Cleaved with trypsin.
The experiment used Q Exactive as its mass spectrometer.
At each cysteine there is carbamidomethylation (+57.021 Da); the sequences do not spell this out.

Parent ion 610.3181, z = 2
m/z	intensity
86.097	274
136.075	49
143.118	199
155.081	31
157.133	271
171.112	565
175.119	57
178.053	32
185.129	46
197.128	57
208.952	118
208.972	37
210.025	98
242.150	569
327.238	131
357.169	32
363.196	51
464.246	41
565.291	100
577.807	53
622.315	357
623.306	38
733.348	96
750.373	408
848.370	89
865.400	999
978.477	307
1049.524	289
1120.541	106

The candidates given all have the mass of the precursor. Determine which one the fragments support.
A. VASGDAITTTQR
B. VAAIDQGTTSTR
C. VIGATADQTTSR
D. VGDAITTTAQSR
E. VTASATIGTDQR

Selected: B, VAAIDQGTTSTR. Matched b and y ions: 4 for A, 11 for B, 4 for C, 2 for D and 2 for E.

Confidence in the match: 0.99
Labelled peaks: imm L/I = 86.097, a2 = 143.118, internal-AI-CO = 157.133, b2 = 171.112, y1 = 175.119, internal-AI = 185.129, b3 = 242.150, y3 = 363.196, y4 = 464.246, y5 = 565.291, y6 = 622.315, y7-NH3 = 733.348, y7 = 750.373, y8-NH3 = 848.370, y8 = 865.400, y9 = 978.477, y10 = 1049.524